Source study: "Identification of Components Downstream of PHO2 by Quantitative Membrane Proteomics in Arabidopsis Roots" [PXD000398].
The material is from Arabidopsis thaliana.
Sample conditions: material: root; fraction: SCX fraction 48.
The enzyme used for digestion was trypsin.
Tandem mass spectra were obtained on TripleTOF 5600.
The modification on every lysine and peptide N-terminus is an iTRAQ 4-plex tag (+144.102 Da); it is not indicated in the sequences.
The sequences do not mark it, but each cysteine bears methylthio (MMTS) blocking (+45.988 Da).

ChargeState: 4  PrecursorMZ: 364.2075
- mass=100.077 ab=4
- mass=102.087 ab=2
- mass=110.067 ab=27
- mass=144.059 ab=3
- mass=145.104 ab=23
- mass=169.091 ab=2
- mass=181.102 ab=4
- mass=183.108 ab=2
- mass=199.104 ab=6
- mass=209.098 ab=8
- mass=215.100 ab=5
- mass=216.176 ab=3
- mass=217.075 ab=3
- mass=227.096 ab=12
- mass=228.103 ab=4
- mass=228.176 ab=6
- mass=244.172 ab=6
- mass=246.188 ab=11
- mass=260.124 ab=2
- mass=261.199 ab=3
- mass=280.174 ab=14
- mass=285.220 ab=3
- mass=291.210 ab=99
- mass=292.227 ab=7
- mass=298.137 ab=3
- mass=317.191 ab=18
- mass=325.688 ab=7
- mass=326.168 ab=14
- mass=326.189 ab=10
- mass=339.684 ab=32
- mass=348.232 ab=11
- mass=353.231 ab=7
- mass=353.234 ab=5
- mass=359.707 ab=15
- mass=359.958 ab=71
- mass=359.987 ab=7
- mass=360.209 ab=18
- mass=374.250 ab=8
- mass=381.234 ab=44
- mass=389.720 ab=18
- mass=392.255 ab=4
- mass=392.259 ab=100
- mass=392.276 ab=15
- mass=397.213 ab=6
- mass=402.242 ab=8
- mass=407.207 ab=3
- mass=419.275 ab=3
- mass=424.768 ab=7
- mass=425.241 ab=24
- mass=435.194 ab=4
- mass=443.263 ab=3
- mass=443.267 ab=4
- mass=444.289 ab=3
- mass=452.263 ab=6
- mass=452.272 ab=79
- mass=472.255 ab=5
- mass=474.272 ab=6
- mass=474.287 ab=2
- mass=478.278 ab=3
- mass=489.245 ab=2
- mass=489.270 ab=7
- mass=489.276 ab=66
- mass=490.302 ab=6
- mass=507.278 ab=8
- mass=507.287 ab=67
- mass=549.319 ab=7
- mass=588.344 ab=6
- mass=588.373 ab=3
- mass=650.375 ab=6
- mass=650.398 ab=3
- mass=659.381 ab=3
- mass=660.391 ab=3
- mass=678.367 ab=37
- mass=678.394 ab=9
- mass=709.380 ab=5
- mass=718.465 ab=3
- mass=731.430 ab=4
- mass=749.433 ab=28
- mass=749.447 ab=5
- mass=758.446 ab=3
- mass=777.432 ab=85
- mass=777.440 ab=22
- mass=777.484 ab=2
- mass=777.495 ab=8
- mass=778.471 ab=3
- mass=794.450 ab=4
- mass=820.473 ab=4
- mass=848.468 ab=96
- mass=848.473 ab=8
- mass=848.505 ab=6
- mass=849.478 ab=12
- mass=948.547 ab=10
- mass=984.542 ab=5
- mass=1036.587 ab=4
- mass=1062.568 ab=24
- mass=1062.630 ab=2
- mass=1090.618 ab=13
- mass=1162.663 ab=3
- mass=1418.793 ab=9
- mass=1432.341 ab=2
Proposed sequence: VHAPEVAVDTK [confident]
PTMs: only the fixed ones | Calculated monoisotopic mass: 1452.8180 Da | Error: -11.8 ppm | Backbone bonds with an ion: 10 of 10 | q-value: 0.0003 | Residues the ladder does not order: none
Identified fragments: 392.259 -> y2, 291.210 -> y1, 452.272 -> b3, 359.958 -> precursor-NH3++++, 507.287 -> y3, 489.276 -> y3-H2O, 381.234 -> b2, 678.367 -> b5, 339.684 -> b5++, 749.433 -> a6, 1062.568 -> b9, 777.440 -> b6, 360.209 -> precursor-NH3++++ isotope, 359.707 -> precursor-H2O++++, 326.168 -> internal-PEV, 374.250 -> y2-H2O, 848.473 -> b7, 549.319 -> b4, 244.172 -> b1, 474.272 -> b8++, 588.344 -> y4-H2O, 353.234 -> a2, 984.542 -> y8-H2O, 215.100 -> internal-VD, 435.194 -> internal-HAPE, 820.473 -> a7, 758.446 -> y6-H2O, 659.381 -> y5-H2O, 298.137 -> internal-APE